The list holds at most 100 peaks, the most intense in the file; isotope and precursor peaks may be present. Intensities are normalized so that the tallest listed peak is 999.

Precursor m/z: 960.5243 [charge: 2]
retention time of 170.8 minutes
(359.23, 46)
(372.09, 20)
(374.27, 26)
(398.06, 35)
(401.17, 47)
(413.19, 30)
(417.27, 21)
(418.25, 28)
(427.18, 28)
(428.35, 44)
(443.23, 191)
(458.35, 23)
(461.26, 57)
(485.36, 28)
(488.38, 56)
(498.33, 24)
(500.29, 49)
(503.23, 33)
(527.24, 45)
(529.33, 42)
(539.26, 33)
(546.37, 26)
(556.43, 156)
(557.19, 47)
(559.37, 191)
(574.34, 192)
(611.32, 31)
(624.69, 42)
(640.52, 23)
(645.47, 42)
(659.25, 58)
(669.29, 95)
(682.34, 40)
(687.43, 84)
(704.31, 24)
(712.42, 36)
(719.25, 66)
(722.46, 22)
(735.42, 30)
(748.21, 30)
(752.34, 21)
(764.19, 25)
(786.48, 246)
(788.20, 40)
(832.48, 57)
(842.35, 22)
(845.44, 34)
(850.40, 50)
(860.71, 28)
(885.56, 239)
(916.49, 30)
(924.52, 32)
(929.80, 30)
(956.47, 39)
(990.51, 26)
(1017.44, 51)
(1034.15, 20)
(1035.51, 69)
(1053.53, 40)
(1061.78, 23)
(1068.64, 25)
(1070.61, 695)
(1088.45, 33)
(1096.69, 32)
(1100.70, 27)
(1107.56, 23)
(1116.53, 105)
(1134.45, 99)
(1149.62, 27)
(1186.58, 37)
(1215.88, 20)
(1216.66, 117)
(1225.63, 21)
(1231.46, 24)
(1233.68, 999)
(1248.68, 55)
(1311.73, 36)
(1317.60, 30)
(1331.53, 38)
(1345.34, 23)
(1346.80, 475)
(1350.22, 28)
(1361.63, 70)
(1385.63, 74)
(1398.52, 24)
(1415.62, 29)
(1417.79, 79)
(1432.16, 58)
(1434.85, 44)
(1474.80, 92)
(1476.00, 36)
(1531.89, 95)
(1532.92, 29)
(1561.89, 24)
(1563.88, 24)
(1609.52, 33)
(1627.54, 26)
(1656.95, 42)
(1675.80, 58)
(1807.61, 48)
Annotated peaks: y3 +IVK 359.23, y4 +E 488.38, y5 +A 559.37, y7 +NI 786.48, y8 +V 885.56, y10 +NA 1070.61, y11 +Y 1233.68, y12 +I 1346.80, y13 +A 1417.79, y14 +G 1474.80, y15 +G 1531.89, b6 503.23, b7 +A 574.34, b8 +I 687.43, b9 +Y 850.40, b11 +NA 1035.51, b12 +V 1134.45, b13 +N 1248.68, b14 +I 1361.63, b16 +AE 1561.89, y11-NH3 1216.66, b7-H2O 556.43, b8-H2O 669.29, b11-H2O 1017.44, b12-H2O 1116.53, b15-NH3 1415.62, a5 418.25, a7 546.37, y14 iso1 1476.00, y15 iso1 1532.92
Leading candidate: ISGMGGAIYNAVNIAEIVK
Confidence in the match: confident, 99%
Formula: C85H142N22O26S
Calculated mass: 1919.0186 Da
Mass error: +8.0 ppm
Taxon: Leishmania donovani
Observed mass: 1919.034 Da
Order taken from the database: I1-M4, N10-A11, I17-K19

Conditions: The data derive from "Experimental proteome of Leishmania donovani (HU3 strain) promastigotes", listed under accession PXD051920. Origin (species): Leishmania donovani. The sample: strain: HU3; material: promastigote cells; time: mid-logarithmic growth phase; medium: RPMI with 10% fetal bovine serum and hemin. Protease: trypsin. Which instrument? LTQ Orbitrap Velos. Fragment m/z values are accurate only to about 0.5.